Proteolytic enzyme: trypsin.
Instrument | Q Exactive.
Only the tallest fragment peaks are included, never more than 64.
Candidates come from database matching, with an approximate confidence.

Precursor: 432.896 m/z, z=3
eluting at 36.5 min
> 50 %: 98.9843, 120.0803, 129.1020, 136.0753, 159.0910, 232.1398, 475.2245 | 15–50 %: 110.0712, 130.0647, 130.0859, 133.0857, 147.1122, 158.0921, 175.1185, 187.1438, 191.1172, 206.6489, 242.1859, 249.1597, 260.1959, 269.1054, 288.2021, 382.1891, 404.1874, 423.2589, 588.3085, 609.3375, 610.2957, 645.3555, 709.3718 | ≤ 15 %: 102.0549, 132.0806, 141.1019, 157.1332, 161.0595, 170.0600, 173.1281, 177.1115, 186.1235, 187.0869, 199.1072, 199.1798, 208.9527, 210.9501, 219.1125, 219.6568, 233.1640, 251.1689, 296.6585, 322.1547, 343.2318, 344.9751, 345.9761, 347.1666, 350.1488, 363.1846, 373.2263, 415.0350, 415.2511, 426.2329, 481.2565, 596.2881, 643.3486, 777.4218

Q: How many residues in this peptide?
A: 12 residues long.

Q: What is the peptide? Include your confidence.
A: MHIVEVLAGDGR
Probability: 99%

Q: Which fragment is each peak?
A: 232.1398 (y2); 475.2245 (y5); 269.1054 (b2); 404.1874 (y4); 382.1891 (b3); 175.1185 (y1); 610.2957 (b5); 110.0712 (imm H); 709.3718 (b6); 588.3085 (y6); 158.0921 (y1-NH3); 481.2565 (b4); 102.0549 (imm E); 347.1666 (y3)

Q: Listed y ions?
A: y1, y2, y3, y4, y5 and y6.

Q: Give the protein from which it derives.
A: Fatty acid synthase (A0A8C0RN63), residues 1446 to 1457 (other genes whose proteins hold it: 3).

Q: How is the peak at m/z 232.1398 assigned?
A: The peak at m/z 232.1398 belongs to y2, i.e. the last 2 residues (GR), charge 1+.

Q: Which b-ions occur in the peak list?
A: b2, b3, b4, b5 and b6.